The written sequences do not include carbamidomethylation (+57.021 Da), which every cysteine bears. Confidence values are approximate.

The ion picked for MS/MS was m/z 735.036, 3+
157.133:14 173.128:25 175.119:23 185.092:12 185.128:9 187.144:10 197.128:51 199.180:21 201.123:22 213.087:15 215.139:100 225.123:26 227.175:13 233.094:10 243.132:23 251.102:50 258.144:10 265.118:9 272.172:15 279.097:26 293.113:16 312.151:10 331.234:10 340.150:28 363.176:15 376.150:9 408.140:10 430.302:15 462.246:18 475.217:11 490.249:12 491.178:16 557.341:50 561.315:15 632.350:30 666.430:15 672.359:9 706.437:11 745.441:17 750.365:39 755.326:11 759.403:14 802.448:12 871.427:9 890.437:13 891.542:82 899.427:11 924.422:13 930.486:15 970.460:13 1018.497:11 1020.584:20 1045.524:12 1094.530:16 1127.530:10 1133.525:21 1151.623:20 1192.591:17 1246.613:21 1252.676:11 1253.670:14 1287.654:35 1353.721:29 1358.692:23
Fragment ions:
215.139,a2
225.123,b2-H2O
243.132,b2
331.234,y3
340.150,b3-H2O
363.176,int(PQH)
408.140,int(DYE)
430.302,y4
462.246,int(PQHV)
561.315,int(PQHVV)
632.350,int(PQHVVA)
666.430,y6
891.542,y8
1020.584,y9
1151.623,y10
1252.676,y11
1253.670,y11 13C
1353.721,y12
Matches:
  EIDYETVTTMEPQHVVAIK (firm)
Molecular formula: C97H155N23O33S
Monoisotopic mass: 2202.0878 Da
Share of listed intensity explained: 37%
Backbone bonds with an ion: 9 of 18
Source protein: Guanine nucleotide-binding protein subunit alpha (G4V734)
Residues: 109-127
Taxon: Schistosoma mansoni
Measured neutral mass: 2202.086 Da
Residues whose order the peaks leave open: E1-I2, D3-V7, P12-Q13, H14-V15, A17-K19

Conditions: The sample analysed here came from Schistosoma mansoni. Experimental condition: material: male posterior third (back end); time: adult, 45 days after mouse infection; sex: male. Proteins were subjected to digestion with trypsin.